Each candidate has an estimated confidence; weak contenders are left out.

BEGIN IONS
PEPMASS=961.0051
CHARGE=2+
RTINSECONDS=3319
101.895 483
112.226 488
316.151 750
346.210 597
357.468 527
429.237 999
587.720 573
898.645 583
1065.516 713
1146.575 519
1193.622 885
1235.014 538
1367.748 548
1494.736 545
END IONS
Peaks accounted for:
b3+: 316.151
y3+: 346.210
b4+: 429.237
y9+: 1065.516
y10+: 1193.622
Suggested sequence: DSIIAEVKAQYEDIAQK, 0.90
Intensity explained: 45% | Bond coverage: 5 of 16 | Protein: Keratin, type II cytoskeletal 1 (KRT1, P04264) | Peptide ends: one end was not made by the enzyme | Residues the ladder does not order: D1-I3, A5-V7, A9-I14, A15-K17

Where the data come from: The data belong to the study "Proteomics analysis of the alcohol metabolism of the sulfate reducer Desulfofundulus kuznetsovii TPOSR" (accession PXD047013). The sample originates from Desulfofundulus sp. TPOSR. The sample: strain: TPOSR (DSM 110707); genome: GCF_011393055.1; material: cells; treatment: lactate (20 mM) as electron donor; time: mid-exponential phase. Proteins were digested with trypsin. Spectra were acquired by HCD fragmentation; the instrument was Orbitrap Exploris 480.